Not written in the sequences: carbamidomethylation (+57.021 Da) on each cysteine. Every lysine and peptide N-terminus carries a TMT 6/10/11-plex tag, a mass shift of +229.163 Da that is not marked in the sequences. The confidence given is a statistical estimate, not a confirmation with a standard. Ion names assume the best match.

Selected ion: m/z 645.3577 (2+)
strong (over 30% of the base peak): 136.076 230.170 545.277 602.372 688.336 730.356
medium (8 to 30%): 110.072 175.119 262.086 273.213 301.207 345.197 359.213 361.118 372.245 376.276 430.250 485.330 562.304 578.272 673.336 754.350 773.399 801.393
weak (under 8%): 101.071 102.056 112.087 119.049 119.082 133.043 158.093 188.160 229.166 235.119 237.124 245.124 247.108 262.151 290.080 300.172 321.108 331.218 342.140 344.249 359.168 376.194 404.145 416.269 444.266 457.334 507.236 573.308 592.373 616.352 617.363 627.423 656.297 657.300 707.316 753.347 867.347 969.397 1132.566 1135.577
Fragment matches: y1 = 376.276; y3 = 602.372; b1 = 345.197; b2 = 444.266; b3 = 573.308; b4 = 688.336; a2 = 416.269; immonium E = 102.056; tag ion = 230.170
Candidate sequences:
  DVEDPEK 95%
Elemental formula: C50[13C]8H94N10[15N]2O20 | Theoretical neutral mass: 1288.6916 Da | Precursor error: +7.1 ppm | Share of listed intensity explained: 26% | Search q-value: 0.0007 | Organism: Mus musculus | Neutral mass: 1288.701 Da | Order not fixed by the main ion series: P5-E6

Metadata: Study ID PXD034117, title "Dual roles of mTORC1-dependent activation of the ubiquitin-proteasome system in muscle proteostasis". The sample was obtained from Mus musculus. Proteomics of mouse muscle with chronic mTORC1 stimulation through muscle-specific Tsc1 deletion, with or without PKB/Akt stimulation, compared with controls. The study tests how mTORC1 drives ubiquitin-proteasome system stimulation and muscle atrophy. Recorded for this sample: material: skeletal muscle. Digestion was done with trypsin. Note that the instrument was Q Exactive HF.